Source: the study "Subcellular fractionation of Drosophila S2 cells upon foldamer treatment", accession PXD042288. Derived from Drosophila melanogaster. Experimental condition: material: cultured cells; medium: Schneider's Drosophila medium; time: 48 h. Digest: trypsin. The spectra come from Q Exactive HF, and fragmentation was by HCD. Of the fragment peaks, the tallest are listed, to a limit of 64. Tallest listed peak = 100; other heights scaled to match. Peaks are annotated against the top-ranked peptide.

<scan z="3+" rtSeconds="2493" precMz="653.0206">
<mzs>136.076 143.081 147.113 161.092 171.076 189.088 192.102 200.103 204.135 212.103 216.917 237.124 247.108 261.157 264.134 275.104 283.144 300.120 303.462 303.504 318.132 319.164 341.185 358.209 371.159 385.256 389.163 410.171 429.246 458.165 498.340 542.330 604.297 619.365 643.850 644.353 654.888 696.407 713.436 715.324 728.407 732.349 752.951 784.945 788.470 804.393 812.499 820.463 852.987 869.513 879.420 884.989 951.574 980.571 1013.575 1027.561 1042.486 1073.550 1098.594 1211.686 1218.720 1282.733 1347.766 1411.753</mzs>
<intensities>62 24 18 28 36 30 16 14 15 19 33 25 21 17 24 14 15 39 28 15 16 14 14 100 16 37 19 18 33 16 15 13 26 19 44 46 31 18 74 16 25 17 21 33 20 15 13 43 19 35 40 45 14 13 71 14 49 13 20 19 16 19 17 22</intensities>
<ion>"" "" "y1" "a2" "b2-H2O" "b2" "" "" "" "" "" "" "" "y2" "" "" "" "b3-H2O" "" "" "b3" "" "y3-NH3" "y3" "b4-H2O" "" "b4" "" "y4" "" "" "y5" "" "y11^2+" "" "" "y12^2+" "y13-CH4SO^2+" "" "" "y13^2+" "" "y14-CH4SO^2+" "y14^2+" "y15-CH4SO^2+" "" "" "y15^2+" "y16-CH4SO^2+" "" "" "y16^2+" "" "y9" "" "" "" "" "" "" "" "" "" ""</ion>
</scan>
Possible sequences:
1) STEALM(ox)ATRPEVIIAPNK, 99%
Modified residues: oxidation on M6; Calculated mass: 1956.0350 Da; Explained intensity: 39%; Backbone bonds with an ion: 12 of 17; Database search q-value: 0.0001; Source protein: E3 ubiquitin-protein ligase hyd (hyd, P51592); Residues: 2190-2207; Species: Drosophila melanogaster
Likely also present: YTYFQADVDGK (2+, m/z 653.80): y2 204.135, y3 319.164, y6 604.297, y7 732.349, y8 879.420, y9 1042.486